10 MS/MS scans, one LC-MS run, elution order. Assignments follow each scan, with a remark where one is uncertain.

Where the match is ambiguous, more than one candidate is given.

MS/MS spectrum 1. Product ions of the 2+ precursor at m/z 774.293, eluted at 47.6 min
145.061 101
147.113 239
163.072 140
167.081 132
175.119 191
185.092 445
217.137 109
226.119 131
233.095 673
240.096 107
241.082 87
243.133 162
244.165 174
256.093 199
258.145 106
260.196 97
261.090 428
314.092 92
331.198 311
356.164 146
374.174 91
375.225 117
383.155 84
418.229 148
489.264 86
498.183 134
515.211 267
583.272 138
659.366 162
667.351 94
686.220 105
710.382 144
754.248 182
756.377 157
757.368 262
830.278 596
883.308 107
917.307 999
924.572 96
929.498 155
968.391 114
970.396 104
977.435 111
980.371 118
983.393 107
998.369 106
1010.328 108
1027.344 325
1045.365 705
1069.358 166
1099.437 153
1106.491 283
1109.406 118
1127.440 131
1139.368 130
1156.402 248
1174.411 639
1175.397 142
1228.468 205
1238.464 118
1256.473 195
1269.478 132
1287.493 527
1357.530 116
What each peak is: 163.072 y(2) | 686.220 y(6) | 830.278 y(8) | 917.307 y(9) | 1045.365 y(10) | 1174.411 y(11) | 1287.493 y(12) | 261.090 b(2) | 374.174 b(3) | 1127.440 b(10) | 1256.473 b(11) | 145.061 y(2)-H2O | 1156.402 y(11)-H2O | 1269.478 y(12)-H2O | 356.164 b(3)-H2O | 1109.406 b(10)-H2O | 1238.464 b(11)-H2O | 233.095 a(2) | 1099.437 a(10) | 1228.468 a(11) | 243.133 internal-LE
Peptide matches: {"EMLEQSGSNEEEGS with a sodium ion in place of a proton (+21.982 Da); the site is not settled": "90%"}
Protein: Cytosol aminopeptidase (g.22071, A0A1B6F9Z0)

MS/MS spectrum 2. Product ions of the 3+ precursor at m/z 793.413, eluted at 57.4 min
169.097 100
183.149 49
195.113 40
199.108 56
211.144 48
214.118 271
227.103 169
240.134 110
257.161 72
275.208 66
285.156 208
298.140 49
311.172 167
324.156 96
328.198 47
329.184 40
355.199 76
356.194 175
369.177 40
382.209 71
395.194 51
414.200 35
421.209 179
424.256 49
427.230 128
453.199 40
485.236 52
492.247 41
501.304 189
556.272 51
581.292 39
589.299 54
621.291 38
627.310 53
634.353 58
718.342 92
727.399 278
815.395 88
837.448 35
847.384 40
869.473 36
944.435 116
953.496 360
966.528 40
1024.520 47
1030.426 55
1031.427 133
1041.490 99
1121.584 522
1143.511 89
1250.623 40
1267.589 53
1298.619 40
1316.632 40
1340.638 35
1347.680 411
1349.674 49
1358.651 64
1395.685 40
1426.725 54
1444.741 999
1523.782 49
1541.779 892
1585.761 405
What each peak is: 275.208 y(2) | 501.304 y(4) | 727.399 y(6) | 953.496 y(8) | 1121.584 y(10) | 1250.623 y(11) | 1347.680 y(12) | 1444.741 y(13) | 1541.779 y(14) | 214.118 b(3) | 285.156 b(4) | 356.194 b(5) | 427.230 b(6) | 627.310 b(8) | 837.448 b(10) | 355.199 y(6)-H2O++ | 1426.725 y(13)-H2O | 1523.782 y(14)-H2O | 257.161 a(4) | 328.198 a(5) | 169.097 internal-PA | 183.149 internal-PL-CO | 195.113 internal-PP | 199.108 internal-EP-CO | 211.144 internal-PL | 227.103 internal-EP | 298.140 internal-AEP | 324.156 internal-PPE | 369.177 internal-AAEP | 395.194 internal-PEPA | 421.209 internal-PPPE | 453.199 internal-PEPE | 492.247 internal-PPEPA | 581.292 internal-PEPEK | 589.299 internal-PPPEPA | 621.291 internal-PEPAPE
Peptide matches: {"AAAAAAAEPLPPPEPAPEPEPEKK": "75%", "another sequence or form": "25%"}

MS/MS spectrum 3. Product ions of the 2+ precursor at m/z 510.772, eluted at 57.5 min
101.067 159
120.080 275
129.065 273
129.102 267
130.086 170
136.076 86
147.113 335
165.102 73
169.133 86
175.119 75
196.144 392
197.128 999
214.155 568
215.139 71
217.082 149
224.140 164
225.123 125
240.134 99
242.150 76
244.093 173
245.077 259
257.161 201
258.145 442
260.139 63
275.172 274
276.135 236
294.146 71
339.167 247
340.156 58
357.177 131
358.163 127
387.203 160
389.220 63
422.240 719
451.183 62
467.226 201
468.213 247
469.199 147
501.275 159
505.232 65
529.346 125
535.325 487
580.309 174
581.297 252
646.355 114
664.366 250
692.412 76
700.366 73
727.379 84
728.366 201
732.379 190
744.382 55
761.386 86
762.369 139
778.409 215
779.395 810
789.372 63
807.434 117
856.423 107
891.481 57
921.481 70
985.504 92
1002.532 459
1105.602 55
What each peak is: 147.113 y(1) | 275.172 y(2) | 422.240 y(3) | 535.325 y(4) | 664.366 y(5) | 779.395 y(6) | 242.150 b(2) | 357.177 b(3) | 129.102 y(1)-H2O | 130.086 y(1)-NH3 | 257.161 y(2)-H2O | 258.145 y(2)-NH3 | 646.355 y(5)-H2O | 761.386 y(6)-H2O | 762.369 y(6)-NH3 | 224.140 b(2)-H2O | 225.123 b(2)-NH3 | 339.167 b(3)-H2O | 468.213 b(4)-H2O | 581.297 b(5)-H2O | 728.366 b(6)-H2O | 856.423 b(7)-H2O | 214.155 a(2) | 217.082 internal-N(deam)E-CO | 245.077 internal-N(deam)E | 276.135 internal-FQ | 358.163 internal-IN(deam)E | 389.220 internal-IFQ | 505.232 internal-N(deam)EIF | 120.080 imm(F)
Peptide matches: {"QIN(deam)EIFQK": "99%"}

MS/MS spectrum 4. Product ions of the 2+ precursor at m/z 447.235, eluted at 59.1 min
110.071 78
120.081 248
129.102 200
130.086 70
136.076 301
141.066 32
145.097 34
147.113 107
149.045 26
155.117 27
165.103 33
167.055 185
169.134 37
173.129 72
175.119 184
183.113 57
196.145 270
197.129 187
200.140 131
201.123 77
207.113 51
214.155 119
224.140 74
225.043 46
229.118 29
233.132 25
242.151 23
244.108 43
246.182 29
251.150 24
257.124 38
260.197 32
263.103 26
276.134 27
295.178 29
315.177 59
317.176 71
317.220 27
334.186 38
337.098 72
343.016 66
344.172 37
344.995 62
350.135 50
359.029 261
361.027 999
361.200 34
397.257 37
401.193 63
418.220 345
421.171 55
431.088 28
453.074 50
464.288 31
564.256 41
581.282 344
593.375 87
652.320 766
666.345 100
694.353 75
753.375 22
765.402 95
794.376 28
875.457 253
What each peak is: 175.119 y(1) | 361.200 y(2) | 418.220 y(3) | 581.282 y(4) | 652.320 y(5) | 765.402 y(6) | 242.151 b(2) | 344.172 y(2)-NH3 | 401.193 y(3)-NH3 | 564.256 y(4)-NH3 | 224.140 b(2)-H2O | 295.178 b(3)-H2O | 214.155 a(2) | 136.076 imm(Y)
Peptide matches: {"QLAYGWR": "99%"}

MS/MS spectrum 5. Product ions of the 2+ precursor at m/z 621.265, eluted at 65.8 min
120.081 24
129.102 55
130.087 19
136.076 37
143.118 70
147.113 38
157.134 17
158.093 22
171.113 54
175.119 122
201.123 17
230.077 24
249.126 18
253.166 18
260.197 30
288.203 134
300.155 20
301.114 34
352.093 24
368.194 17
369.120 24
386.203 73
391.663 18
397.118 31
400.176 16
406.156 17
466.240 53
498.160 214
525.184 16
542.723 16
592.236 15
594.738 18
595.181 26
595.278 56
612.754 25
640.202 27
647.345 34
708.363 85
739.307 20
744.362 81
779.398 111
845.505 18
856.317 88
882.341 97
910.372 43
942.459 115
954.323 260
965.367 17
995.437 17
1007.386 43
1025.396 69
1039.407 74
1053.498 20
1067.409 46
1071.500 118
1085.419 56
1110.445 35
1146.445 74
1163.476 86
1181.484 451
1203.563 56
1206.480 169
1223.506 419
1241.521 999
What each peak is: 175.119 y(1) | 288.203 y(2) | 647.345 y(5) | 595.181 b(6) | 954.323 b(9) | 1067.409 b(10) | 158.093 y(1)-NH3 | 386.203 y(3)-NH3 | 744.362 y(6)-NH3 | 910.372 y(7)-H2O | 1025.396 y(8)-NH3 | 612.754 precursor-NH3++ | 1241.521 precursor | 120.081 imm(F)
Peptide matches: {"AAGNENPFDLR and a calcium ion in place of two protons (+37.947 Da), position not fixed by the fragments": "30%", "another sequence or form": "70%"}

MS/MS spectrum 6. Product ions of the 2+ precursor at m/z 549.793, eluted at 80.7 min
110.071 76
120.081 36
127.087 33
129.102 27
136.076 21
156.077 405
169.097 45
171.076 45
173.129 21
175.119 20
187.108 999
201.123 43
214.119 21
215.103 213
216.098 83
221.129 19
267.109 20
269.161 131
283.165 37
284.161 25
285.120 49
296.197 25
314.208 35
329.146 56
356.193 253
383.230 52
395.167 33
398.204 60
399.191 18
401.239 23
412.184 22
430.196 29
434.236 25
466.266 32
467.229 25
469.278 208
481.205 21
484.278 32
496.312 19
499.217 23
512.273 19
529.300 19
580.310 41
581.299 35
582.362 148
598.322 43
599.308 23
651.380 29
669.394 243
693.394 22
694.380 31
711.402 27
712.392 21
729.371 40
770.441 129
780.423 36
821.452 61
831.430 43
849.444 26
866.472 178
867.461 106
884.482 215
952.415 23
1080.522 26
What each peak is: 156.077 y(1) | 269.161 y(2) | 356.193 y(3) | 469.278 y(4) | 582.362 y(5) | 669.394 y(6) | 770.441 y(7) | 884.482 y(8) | 215.103 b(2) | 329.146 b(3) | 430.196 b(4) | 651.380 y(6)-H2O | 866.472 y(8)-H2O | 867.461 y(8)-NH3 | 434.236 y(8)-NH3++ | 412.184 b(4)-H2O | 499.217 b(5)-H2O | 187.108 a(2) | 173.129 internal-SL-CO | 201.123 internal-SL | 214.119 internal-VN | 216.098 internal-NT | 296.197 internal-SLL-H2O | 314.208 internal-SLL | 401.239 internal-SLLS | 110.071 imm(H)
Peptide matches: {"DVNTSLLSLH": "99%"}
Protein: Ferritin (g.20343, A0A1B6EVQ9)

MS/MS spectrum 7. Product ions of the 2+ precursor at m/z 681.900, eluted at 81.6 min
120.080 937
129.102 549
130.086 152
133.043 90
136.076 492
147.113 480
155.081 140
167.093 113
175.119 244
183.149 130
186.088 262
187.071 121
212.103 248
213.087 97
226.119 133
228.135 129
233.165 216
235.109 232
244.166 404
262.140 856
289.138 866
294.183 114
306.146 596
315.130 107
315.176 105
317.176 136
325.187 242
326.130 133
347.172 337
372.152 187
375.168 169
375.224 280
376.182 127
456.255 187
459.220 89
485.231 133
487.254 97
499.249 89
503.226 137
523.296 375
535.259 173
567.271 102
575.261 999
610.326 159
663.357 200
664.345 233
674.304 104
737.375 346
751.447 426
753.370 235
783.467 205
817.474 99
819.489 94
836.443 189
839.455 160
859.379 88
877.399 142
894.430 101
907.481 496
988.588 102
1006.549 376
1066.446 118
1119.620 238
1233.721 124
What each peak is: 147.113 y(1) | 244.166 y(2) | 326.130 b(2) | 567.271 b(4) | 737.375 b(6) | 836.443 b(7) | 907.481 b(8) | 1006.549 b(9) | 129.102 y(1)-H2O | 130.086 y(1)-NH3 | 167.093 a(1)
Peptide matches: {"H(cam)MLQLGVAVIPK": "50%", "HM(cam)LQLGVAVIPK": "20%", "another sequence or form": "30%"}

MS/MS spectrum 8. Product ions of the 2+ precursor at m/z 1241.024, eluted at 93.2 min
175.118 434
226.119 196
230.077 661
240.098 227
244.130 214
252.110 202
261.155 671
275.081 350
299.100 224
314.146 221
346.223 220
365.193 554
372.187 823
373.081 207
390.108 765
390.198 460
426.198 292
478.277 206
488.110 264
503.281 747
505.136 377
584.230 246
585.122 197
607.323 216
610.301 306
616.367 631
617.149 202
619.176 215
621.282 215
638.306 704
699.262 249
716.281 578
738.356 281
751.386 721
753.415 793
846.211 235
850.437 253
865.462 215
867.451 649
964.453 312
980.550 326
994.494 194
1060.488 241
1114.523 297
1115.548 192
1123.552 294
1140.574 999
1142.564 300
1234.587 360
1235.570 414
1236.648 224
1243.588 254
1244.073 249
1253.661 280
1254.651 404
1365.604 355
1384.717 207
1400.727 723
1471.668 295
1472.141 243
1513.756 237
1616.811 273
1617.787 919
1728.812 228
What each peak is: 261.155 y(2) | 390.198 y(3) | 503.281 y(4) | 616.367 y(5) | 753.415 y(6) | 980.550 y(8) | 1140.574 y(9) | 1253.661 y(10) | 1400.727 y(11) | 1616.811 y(13) | 230.077 b(2) | 390.108 b(3) | 505.136 b(4) | 244.130 y(2)-NH3 | 372.187 y(3)-H2O | 850.437 y(7)-NH3 | 1123.552 y(9)-NH3 | 1236.648 y(10)-NH3 | 1728.812 y(14)-NH3 | 373.081 b(3)-NH3 | 488.110 b(4)-NH3 | 846.211 b(7)-H2O | 252.110 internal-NH | 275.081 internal-NC(cam) | 365.193 internal-LNH | 478.277 internal-LNHL
Peptide matches: {"DNC(cam)N(deam)DDESEFLC(cam)LNHLIENK picked at isotope +1": "85%", "another sequence or form": "15%"}
Protein: Uncharacterized protein (g.14322, A0A1B6EY59)

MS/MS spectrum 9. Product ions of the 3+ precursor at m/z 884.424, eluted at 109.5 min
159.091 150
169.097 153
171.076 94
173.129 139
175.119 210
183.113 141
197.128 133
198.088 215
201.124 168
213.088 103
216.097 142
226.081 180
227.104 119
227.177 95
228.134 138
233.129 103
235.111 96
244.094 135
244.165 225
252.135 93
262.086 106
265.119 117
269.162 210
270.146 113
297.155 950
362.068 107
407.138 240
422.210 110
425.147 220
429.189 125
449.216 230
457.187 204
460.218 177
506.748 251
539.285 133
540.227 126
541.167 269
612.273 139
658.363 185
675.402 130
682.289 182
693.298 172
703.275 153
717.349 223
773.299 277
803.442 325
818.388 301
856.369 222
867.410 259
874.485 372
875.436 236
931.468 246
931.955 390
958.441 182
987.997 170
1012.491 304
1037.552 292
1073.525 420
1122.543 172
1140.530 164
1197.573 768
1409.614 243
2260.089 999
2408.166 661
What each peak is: 244.165 y(2) | 675.402 y(5) | 803.442 y(6) | 874.485 y(7) | 1037.552 y(8) | 1197.573 y(9) | 818.388 y(13)++ | 931.468 y(15)++ | 987.997 y(16)++ | 1073.525 y(18)++ | 2408.166 y(20) | 244.094 b(2) | 658.363 y(5)-NH3 | 1122.543 y(19)-NH3++ | 226.081 b(2)-H2O | 773.299 b(7)-NH3 | 216.097 a(2)
Peptide matches: {"QDFDGNLLLSDTLC(cam)YAQQFRPK + a sodium ion in place of a proton (+21.982 Da) (site open)": "90%"}

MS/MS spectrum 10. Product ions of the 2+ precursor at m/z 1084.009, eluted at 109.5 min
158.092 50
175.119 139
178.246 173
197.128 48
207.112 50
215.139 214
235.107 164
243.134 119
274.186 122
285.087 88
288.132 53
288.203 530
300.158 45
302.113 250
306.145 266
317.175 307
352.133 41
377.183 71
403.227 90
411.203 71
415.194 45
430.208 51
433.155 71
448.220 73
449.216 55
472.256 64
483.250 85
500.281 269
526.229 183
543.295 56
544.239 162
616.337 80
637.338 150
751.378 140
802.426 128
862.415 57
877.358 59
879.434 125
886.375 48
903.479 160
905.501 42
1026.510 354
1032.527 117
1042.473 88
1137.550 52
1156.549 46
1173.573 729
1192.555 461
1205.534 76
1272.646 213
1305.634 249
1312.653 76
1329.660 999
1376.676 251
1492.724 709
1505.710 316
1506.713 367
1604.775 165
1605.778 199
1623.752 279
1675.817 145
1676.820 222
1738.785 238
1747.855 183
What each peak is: 175.119 y(1) | 288.203 y(2) | 403.227 y(3) | 500.281 y(4) | 637.338 y(5) | 751.378 y(6) | 879.434 y(7) | 1026.510 y(8) | 1173.573 y(9) | 1272.646 y(10) | 1329.660 y(11) | 1492.724 y(12) | 1623.752 y(13) | 1738.785 y(14) | 243.134 b(2) | 544.239 b(4) | 158.092 y(1)-NH3 | 483.250 y(4)-NH3 | 862.415 y(7)-NH3 | 1156.549 y(9)-NH3 | 1312.653 y(11)-NH3 | 1605.778 y(13)-H2O | 411.203 b(3)-H2O | 526.229 b(4)-H2O | 877.358 b(7)-H2O | 215.139 a(2) | 302.113 internal-WD | 352.133 internal-MYG
Peptide matches: {"E(me)VWDMYGVFFQNHPDLR": "85%", "another sequence or form": "15%"}
Protein: NADH dehydrogenase [ubiquinone] iron-sulfur protein 3, mitochondrial (g.18776, A0A1B6ERE2)

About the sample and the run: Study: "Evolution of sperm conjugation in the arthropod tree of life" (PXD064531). Sample conditions: organism: Cuerna striata; material: spermatostyles (pooled from several males); extract: SDS-PAGE gel slice, in-gel tryptic digest; fraction: gel slice 4. Digest: trypsin. The peptides were measured on Orbitrap Fusion Lumos.